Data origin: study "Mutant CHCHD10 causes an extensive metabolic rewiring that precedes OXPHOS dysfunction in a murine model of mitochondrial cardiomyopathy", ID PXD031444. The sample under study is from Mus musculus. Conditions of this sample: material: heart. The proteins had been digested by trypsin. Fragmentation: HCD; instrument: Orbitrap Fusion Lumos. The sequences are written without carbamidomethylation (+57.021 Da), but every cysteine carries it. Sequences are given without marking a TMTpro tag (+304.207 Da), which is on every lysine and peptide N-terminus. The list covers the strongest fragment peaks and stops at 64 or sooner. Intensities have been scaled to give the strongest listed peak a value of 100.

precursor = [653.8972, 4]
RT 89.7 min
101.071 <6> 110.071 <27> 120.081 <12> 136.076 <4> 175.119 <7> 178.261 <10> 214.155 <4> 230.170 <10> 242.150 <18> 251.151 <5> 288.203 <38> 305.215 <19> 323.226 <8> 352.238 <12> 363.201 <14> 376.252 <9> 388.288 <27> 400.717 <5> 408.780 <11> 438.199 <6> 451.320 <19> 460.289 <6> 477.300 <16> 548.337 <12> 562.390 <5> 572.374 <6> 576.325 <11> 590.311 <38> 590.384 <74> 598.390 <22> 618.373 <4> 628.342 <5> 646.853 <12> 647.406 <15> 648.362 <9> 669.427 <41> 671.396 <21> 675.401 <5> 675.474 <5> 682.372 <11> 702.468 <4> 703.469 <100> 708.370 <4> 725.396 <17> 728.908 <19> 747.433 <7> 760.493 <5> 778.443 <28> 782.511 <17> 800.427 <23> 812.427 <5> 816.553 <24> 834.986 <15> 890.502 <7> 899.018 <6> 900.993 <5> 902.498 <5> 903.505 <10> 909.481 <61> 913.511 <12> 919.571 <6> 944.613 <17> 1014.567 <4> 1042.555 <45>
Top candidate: ATLILQIVDKPSPPQDIR (0.99)
Calculated monoisotopic mass: 2611.5558 Da; Precursor mass error: +1.5 ppm; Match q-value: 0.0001; Taxon: Mus musculus; Measured neutral mass: 2611.560 Da; Stretches of unproven order: P14-D16
Annotated peaks:
b4: 703.47
b3: 590.38
y8: 909.48
y2: 288.20
y11++: 778.44
b5: 816.55
y9++: 671.40
whole tag: 305.22
y10++: 728.91
int(LQ): 242.15
y6: 725.40
b6: 944.61
b2: 477.30
int(VDK): 647.41
y12++: 834.99
y6++: 363.20
int(DK): 548.34
b1: 376.25
y1: 175.12
y13-NH3++: 890.50
y13++: 899.02
b3-H2O: 572.37
imm. Q: 101.07
int(PPQD): 438.20
y7: 812.43
a3: 562.39
y5: 628.34
int(IVDK): 760.49
a4: 675.47
int(LQ-CO): 214.16
y6-NH3: 708.37